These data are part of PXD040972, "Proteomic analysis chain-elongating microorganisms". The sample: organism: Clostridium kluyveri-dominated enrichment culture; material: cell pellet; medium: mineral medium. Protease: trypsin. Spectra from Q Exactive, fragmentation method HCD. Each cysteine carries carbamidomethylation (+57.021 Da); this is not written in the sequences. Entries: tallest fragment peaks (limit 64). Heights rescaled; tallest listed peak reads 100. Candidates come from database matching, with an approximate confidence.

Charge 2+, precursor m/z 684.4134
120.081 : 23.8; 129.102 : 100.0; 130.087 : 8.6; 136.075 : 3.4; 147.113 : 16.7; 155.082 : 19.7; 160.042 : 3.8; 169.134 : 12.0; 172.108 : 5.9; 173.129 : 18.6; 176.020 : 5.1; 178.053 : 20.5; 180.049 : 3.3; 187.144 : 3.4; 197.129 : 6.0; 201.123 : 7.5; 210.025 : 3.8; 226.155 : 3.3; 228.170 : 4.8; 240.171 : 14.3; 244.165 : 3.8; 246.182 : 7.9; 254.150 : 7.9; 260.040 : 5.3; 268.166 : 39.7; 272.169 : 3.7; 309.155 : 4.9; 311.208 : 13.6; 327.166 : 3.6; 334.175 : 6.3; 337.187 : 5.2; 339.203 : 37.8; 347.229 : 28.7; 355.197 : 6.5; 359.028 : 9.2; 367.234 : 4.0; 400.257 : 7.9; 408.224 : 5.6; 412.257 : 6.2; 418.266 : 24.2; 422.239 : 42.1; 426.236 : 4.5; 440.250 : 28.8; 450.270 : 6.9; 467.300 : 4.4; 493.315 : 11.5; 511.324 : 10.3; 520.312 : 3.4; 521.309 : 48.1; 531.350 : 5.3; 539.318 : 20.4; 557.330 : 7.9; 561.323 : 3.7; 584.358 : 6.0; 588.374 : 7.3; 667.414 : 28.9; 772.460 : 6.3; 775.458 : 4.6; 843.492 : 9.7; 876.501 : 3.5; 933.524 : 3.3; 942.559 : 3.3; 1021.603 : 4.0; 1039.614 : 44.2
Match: TVKPVASPGIATVK
Confidence: secure, 99%
Competing matches: -
Share of listed intensity explained: 59%
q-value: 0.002
Observed mass: 1366.812 Da
Residues whose order the peaks leave open: T1-V2, S7-P8
Fragment assignments: 129.102 = y1-H2O+, 1039.614 = y11+, 268.166 = internal PVA, 339.203 = internal PGIA, 667.414 = y7-H2O+, 440.250 = internal PGIAT, 347.229 = y3+, 418.266 = y4+, 539.318 = internal PGIATV, 173.129 = a2+, 147.113 = y1+, 311.208 = b3-H2O+, 843.492 = y9+, 130.087 = y1-NH3+, 400.257 = y4-H2O+, 246.182 = y2+, 201.123 = b2+, 588.374 = y6+, 355.197 = internal PVAS, 772.460 = y8+, 584.358 = y12++, 531.350 = y5+, 228.170 = y2-H2O+, 1021.603 = b11+, 520.312 = y11++, 942.559 = y10+